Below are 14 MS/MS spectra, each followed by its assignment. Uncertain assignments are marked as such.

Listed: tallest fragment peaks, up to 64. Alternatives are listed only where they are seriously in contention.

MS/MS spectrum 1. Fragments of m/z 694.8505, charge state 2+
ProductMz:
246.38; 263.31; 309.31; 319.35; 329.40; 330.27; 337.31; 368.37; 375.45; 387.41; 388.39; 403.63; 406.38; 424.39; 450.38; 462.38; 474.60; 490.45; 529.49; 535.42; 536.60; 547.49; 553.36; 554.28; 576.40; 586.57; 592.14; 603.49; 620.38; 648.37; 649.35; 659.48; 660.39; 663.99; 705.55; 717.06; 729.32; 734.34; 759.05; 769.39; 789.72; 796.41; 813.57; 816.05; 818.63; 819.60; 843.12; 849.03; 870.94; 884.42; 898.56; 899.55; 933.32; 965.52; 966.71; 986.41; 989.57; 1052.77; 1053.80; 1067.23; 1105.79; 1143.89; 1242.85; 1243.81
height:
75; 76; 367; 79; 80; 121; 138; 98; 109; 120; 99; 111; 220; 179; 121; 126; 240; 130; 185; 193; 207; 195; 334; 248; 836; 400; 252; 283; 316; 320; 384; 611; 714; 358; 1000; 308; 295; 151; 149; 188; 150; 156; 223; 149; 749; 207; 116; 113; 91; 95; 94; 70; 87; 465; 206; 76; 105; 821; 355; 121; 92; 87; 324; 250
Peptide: (+42.01)-FFSFIEGC(+57.02)LVK (confidence 0.80); something unlisted (confidence 0.20)
Explained peaks: y6 705.55, y5 576.40, y9 1052.77, y7 818.63, y8 965.52, a2 309.31, y9 M+1 1053.80, b4-H2O 553.36, b10 1242.85, b10 M+1 1243.81, b6 813.57, b3-H2O 406.38, y7 M+1 819.60, y8 M+1 966.71, b3 424.39, b2 337.31, b2-H2O 319.35, y2 246.38

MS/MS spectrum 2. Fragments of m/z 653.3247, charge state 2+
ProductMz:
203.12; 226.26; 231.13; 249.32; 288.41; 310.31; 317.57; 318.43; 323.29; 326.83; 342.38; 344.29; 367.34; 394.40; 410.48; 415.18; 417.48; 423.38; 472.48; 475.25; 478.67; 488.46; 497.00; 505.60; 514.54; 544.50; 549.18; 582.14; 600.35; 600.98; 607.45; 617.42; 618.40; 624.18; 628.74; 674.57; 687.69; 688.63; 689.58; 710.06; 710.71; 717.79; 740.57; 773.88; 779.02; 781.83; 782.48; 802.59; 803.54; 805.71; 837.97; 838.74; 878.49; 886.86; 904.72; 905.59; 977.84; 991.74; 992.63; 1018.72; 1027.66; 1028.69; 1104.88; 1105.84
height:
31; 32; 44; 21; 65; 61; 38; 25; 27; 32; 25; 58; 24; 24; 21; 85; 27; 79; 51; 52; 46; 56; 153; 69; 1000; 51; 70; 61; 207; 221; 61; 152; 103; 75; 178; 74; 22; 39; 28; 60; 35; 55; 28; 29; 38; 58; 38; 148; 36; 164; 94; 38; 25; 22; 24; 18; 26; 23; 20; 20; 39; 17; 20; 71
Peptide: YDPQK(+57.02)EAELR (confidence 0.55); YDPQKE(+57.02)AELR (confidence 0.15); something unlisted (confidence 0.30)
Explained peaks (top candidate): y8^2 514.54, y5-NH3 600.35, y5 617.42, y6 802.59, y2 288.41, y4 488.46, y8 1027.66, y6 M+1 803.54, y3 417.48, y8 M+1 1028.69

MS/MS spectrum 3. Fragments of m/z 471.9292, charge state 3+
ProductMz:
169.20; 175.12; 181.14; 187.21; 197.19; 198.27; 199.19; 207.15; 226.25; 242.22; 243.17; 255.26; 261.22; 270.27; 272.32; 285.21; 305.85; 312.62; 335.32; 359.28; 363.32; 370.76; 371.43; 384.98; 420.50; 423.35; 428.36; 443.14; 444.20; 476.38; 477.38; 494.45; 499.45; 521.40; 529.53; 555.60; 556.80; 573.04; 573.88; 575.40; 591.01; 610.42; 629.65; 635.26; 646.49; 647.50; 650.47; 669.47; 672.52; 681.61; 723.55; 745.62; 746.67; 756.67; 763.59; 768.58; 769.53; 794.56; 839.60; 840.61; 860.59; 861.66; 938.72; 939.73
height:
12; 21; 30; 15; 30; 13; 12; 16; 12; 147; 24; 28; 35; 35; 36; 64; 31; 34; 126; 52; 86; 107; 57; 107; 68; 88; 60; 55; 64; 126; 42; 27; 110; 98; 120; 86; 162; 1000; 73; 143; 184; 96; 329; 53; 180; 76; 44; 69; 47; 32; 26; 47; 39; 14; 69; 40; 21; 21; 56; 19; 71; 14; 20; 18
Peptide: (+57.02)-VIFHDVAVLTDK (confidence 0.70); something unlisted (confidence 0.30)
Explained peaks: y10^2 573.04, y11^2 629.65, y6 646.49, a2 242.22, y5 575.40, b5^2 335.32, y4 476.38, y9^2 499.45, b6^2 384.98, y3 363.32, y6 M+1 647.50, y8 860.59, b5 669.47, b7^2 420.50, b7 839.60, y7 745.62, y4 M+1 477.38, b6 768.58, b2 270.27, b6 M+1 769.53, b7 M+1 840.61, y8 M+1 861.66

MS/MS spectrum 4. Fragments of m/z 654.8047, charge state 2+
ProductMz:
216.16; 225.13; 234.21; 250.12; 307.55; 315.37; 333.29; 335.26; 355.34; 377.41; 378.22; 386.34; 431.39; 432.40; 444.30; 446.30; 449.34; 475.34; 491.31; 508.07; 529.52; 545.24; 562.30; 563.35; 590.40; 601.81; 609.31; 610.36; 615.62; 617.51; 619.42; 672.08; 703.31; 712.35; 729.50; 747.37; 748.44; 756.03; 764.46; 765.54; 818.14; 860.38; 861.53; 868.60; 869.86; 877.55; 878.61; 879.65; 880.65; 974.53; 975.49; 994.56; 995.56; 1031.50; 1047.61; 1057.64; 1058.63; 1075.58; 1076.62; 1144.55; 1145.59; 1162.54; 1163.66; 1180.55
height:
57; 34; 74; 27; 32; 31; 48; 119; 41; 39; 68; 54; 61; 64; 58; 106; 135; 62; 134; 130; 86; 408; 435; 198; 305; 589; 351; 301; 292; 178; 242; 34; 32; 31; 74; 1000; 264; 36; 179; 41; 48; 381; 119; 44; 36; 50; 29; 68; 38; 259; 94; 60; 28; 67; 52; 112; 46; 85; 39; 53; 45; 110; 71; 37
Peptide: GTRDDSDINTSK (confidence 0.99)
PTMs: none | Order not shown by the fragments: G1-R3, S6-D7
Explained peaks: b7 747.37, y5 562.30, b5 545.24, b8 860.38, b7 M+1 748.44, b9 974.53, y5 M+1 563.35, y7 764.46, y11-H2O^2 617.51, y4 449.34, b8 M+1 861.53, y3 335.26, b10-H2O 1057.64, b11 1162.54, b9 M+1 975.49, b10 1075.58, y2 234.21, b11 M+1 1163.66, y9 994.56, y2-H2O 216.16, b11-H2O 1144.55, a10 1047.61, y7 M+1 765.54, b10 M+1 1076.62, b3 315.37, y9 M+1 995.56

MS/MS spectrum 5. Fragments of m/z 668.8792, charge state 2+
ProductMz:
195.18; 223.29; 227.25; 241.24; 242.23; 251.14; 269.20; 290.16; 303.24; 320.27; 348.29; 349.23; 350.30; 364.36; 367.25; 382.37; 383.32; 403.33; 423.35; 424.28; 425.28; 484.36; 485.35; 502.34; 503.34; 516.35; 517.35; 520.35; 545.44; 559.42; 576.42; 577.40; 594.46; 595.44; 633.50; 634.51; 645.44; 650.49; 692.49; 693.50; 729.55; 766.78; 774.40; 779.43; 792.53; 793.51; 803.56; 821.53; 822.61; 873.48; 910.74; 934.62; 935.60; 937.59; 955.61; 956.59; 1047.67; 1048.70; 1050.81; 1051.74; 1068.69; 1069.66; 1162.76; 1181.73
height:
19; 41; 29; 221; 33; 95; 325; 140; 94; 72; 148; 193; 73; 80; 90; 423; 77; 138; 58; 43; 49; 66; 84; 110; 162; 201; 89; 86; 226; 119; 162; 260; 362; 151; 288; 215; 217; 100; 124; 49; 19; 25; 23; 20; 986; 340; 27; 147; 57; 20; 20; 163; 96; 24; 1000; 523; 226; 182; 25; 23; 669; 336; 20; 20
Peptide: (+42.01)-LLLYFEILDR (confidence 0.85); something unlisted (confidence 0.15)
PTMs: acetylation on the N-terminus | Order not shown by the fragments: none
Explained peaks: y7 955.61, y6 792.53, y8 1068.69, y7 M+1 956.59, b3 382.37, y6 M+1 793.51, y8 M+1 1069.66, b2 269.20, b8 1047.67, b4 545.44, a2 241.24, y5 645.44, y4 516.35, b8 M+1 1048.70, b7 934.62, b6 821.53, y2 290.16, y3 403.33, b5 692.49, b7 M+1 935.60, b2-H2O 251.14, y4 M+1 517.35, b3-H2O 364.36, b3 M+1 383.32, b6 M+1 822.61, b5 M+1 693.50, b6-H2O 803.56, y7-H2O 937.59, y6-H2O 774.40, b9 1162.76, y9 1181.73

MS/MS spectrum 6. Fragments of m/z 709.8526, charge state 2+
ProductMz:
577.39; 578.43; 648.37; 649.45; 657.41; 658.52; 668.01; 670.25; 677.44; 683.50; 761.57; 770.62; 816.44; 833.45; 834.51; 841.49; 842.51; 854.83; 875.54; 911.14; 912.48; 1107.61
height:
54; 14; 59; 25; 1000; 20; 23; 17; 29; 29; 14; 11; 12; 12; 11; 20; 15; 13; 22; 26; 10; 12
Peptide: DKM(+15.99)DAAIQDLGPK with an M+1 precursor (confidence 0.55); something unlisted (confidence 0.45)
Explained peaks: y6 657.41, b6 648.37, b5 577.39, b6 M+1 649.45, y6 M+1 658.52, b5 M+1 578.43

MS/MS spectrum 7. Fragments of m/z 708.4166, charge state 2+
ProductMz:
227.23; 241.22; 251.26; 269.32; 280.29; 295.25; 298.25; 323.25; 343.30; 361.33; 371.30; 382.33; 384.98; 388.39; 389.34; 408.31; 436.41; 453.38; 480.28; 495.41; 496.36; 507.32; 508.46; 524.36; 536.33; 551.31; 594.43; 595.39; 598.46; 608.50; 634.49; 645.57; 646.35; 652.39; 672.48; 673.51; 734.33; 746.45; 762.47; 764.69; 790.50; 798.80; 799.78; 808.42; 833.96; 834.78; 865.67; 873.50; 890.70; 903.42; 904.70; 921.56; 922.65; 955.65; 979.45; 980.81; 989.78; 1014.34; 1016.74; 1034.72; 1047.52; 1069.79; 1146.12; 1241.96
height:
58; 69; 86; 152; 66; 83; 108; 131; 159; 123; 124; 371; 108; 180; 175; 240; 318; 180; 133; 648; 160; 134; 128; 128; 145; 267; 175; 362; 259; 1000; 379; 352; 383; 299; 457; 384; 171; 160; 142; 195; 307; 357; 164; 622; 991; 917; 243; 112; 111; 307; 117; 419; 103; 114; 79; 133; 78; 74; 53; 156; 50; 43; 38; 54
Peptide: (+42.01)-LLLLLVGTDFNR (confidence 0.85); something unlisted (confidence 0.15)
PTMs: acetylation on the N-terminus | Order not shown by the fragments: L1-L2, V6-G7, F10-N11
Explained peaks: b5 608.50, b4 495.41, y7 808.42, y8 921.56, b3 382.33, y3 436.41, y5 652.39, y4 551.31, b8 865.67, b7 764.69, b4 M+1 496.36, y9 1034.72, b2 269.32, b9 980.81, y8 M+1 922.65, b2-H2O 251.26, a2 241.22, b11 1241.96, y9-H2O 1016.74

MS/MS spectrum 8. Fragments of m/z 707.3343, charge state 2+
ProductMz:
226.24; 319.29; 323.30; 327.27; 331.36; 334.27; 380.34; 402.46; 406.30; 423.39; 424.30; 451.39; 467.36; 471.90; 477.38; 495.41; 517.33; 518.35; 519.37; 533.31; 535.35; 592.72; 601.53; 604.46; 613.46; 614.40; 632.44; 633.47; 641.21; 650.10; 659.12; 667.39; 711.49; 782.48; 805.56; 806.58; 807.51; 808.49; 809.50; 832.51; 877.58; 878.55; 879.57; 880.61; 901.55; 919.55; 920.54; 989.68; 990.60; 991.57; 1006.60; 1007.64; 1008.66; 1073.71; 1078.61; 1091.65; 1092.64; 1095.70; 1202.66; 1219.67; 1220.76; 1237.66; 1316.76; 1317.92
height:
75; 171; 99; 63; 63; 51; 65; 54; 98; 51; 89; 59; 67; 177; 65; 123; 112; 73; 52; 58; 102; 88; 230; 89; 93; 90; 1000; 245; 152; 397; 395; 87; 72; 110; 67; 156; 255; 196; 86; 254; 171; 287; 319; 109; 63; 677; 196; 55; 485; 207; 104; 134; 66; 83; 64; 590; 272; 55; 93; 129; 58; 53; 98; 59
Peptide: PPQTASEAPSEGSR (confidence 0.99)
PTMs: none | Order not shown by the fragments: S10-E11, G12-R14
Explained peaks: y6 632.44, y9 919.55, y11 1091.65, y10 990.60, y13-H2O^2 650.10, y13^2 659.12, b9 879.57, y11 M+1 1092.64, y8 832.51, y6 M+1 633.47, y12-H2O^2 601.53, y10 M+1 991.57, y9 M+1 920.54, y3 319.29, y12 1219.67, b5 495.41, y5-H2O 517.33, b8 782.48, b9 M+1 880.61, y5 535.35, b3 323.30, b4-H2O 406.30, y13 1316.76, y12-NH3 1202.66, b4 424.30, y11-H2O 1073.71, b7 711.49, a5 467.36, b5-H2O 477.38, b11-NH3 1078.61, y9-H2O 901.55, y9-H2O^2 451.39, y13 M+1 1317.92, y12 M+1 1220.76, b11 1095.70

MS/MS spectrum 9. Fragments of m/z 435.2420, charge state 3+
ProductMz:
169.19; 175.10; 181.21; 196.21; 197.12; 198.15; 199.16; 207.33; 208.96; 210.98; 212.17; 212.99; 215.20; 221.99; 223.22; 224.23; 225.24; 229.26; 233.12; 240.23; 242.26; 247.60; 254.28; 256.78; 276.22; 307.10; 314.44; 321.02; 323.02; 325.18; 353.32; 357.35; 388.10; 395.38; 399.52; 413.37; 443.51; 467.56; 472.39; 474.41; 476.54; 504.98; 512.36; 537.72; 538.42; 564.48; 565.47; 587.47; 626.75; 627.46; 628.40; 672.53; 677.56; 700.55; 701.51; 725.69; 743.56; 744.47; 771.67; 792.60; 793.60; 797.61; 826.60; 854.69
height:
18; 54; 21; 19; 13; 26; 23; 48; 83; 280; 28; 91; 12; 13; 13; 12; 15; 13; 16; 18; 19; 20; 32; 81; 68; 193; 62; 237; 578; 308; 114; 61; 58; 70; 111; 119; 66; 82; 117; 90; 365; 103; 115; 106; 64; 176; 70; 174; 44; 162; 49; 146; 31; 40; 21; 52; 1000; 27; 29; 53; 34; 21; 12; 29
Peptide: VKYTK(+57.02)DHTVR (confidence 0.30); (+57.02)-VKYTKDHTVR (confidence 0.05); something unlisted (confidence 0.65)
Explained peaks (top candidate): y5 627.46, y4 512.36, b4-H2O 474.41, y4^2 256.78, y5^2 314.44, y1 175.10, b6 792.60, y5 M+1 628.40, b6 M+1 793.60, b5 677.56

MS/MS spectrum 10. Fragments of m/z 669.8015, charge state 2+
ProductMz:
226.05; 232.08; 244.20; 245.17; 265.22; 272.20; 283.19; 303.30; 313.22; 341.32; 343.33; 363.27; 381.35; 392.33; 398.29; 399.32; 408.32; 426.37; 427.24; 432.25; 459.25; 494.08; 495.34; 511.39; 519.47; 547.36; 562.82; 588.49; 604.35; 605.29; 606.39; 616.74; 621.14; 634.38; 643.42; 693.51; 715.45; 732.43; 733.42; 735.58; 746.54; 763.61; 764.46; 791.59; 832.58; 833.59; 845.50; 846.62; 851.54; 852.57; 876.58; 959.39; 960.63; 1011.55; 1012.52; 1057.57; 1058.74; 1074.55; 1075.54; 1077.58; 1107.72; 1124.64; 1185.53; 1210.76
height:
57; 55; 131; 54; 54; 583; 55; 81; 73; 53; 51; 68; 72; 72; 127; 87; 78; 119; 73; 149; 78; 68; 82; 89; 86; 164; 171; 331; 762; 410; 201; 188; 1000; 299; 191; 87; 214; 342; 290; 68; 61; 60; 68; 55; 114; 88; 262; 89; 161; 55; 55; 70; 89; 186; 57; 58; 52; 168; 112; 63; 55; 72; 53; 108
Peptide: YTN(+0.98)NLQGDEQR (confidence 0.50); YTNN(+0.98)LQGDEQR (confidence 0.45)
Explained peaks (top candidate): y5 604.35, y6 732.43, y10^2 588.49, y7 845.50, y6-NH3 715.45, y9 1074.55, y4 547.36, y3 432.25, y9 M+1 1075.54, y7 M+1 846.62, y2 303.30, y8 959.39, a7 764.46, b3-NH3 363.27, y9-NH3 1057.57, b2 265.22

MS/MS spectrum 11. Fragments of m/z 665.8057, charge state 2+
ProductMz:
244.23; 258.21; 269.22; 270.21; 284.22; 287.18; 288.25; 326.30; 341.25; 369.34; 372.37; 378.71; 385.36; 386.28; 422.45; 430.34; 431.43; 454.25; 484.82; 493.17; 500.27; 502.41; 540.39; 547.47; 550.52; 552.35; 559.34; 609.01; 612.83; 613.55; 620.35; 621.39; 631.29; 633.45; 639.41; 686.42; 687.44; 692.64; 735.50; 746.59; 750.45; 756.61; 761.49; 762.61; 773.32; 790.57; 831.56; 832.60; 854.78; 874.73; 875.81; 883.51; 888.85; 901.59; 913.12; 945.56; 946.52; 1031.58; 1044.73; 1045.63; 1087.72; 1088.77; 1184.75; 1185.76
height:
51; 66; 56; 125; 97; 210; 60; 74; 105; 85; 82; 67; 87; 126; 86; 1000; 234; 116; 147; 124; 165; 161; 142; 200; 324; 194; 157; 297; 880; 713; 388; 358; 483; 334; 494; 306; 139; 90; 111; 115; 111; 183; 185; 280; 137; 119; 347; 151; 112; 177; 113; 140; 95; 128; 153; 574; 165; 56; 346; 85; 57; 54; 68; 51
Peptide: ND(+57.02)VNWSQPGEK (confidence 0.35); (+57.02)-NDVNWSQPGEK (confidence 0.35); something unlisted (confidence 0.30)
Explained peaks (top candidate): y4 430.34, y8 945.56, y7 831.56, y9 1044.73, b5 686.42, y10^2 609.01, y4 M+1 431.43, b2 287.18, y8 M+1 946.52, b4 500.27, y7 M+1 832.60, y5-H2O 540.39, b7-H2O 883.51, b5 M+1 687.44, b6 773.32, b7 901.59, b3 386.28, b2-NH3 270.21, b3-NH3 369.34, y9 M+1 1045.63, b10 1184.75, y2-H2O 258.21, b2-H2O 269.22, b10 M+1 1185.76

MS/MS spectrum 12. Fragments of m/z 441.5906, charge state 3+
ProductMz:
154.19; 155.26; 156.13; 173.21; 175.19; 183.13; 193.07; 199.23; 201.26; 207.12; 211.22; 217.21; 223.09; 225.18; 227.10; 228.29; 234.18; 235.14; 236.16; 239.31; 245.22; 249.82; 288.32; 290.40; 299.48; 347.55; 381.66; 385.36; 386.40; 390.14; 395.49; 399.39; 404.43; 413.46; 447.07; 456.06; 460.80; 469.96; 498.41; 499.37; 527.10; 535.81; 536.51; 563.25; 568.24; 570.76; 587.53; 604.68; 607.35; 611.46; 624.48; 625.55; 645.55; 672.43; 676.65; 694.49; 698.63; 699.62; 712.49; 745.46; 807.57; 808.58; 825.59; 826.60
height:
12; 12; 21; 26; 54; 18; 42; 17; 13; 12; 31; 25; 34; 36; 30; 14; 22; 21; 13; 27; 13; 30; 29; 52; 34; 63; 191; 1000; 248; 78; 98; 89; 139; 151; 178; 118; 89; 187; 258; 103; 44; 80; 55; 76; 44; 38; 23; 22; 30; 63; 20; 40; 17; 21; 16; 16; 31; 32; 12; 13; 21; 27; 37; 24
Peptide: N(+0.98)HKPFSLLPLR (confidence 0.90)
PTMs: deamidation on N1 | Order not shown by the fragments: N1-F5
Explained peaks: y3 385.36, y4 498.41, y3 M+1 386.40, b8^2 469.96, b7^2 413.46, b7-H2O^2 404.43, y4 M+1 499.37, b8-H2O^2 460.80, y5 611.46, y1 175.19, b7 825.59, a2 225.18, y6 698.63, b5-H2O 607.35, y2 288.32, b7 M+1 826.60

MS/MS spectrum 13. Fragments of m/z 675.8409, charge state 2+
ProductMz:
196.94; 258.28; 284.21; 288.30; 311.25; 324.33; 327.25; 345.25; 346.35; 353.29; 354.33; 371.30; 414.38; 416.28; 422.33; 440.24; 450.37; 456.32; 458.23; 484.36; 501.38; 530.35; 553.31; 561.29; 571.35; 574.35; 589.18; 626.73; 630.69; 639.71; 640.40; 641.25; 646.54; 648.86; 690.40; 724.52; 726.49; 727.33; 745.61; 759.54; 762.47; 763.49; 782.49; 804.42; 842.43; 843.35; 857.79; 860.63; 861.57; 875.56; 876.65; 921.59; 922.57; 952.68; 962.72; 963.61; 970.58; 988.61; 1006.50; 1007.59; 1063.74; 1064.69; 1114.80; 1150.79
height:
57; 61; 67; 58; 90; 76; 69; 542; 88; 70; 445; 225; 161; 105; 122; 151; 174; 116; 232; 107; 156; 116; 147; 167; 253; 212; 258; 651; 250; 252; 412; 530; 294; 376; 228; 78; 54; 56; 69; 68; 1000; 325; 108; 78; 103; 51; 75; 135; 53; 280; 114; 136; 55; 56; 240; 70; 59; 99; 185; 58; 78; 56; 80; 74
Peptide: (+42.01)-ASSTSLTSTQPTK (confidence 0.65); something unlisted (confidence 0.35)
Explained peaks: y7 762.47, y3 345.25, y7 M+1 763.49, y8 875.56, b6 589.18, b6-H2O 571.35, b5-H2O 458.23, b7 690.40, b4-H2O 371.30, y5 574.35, b10 1006.50, a6 561.29, y4-NH3 456.32, y8 M+1 876.65, y10 1063.74, y3-H2O 327.25, b8-H2O 759.54, b3 288.30, b10 M+1 1007.59, y10 M+1 1064.69

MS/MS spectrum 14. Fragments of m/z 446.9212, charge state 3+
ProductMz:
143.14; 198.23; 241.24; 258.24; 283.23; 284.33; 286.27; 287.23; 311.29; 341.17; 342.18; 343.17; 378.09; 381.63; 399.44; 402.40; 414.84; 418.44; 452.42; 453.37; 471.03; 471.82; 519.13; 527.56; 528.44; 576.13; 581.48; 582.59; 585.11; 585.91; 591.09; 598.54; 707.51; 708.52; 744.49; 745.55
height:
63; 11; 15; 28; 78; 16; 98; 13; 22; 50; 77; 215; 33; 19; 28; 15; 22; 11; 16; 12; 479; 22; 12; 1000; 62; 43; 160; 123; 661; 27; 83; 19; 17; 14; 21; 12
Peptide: (+57.02)-IDLGERPVVQR (confidence 0.45); ID(+57.02)LGERPVVQR (confidence 0.30); something unlisted (confidence 0.25)
Explained peaks (top candidate): y9^2 527.56, y10^2 585.11, y8^2 471.03, y5-NH3 581.48, b2 286.27, a1 143.14, y10-H2O^2 576.13, y6^2 378.09, b3 399.44, a2 258.24

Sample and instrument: The sample was obtained from Homo sapiens. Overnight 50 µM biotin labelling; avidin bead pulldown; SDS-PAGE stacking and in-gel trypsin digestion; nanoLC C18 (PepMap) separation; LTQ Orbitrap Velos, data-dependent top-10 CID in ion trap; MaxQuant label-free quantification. The digesting enzyme was trypsin. The mass spectrometer was LTQ Orbitrap Velos. The fragment scans are low resolution (about ±0.5 m/z).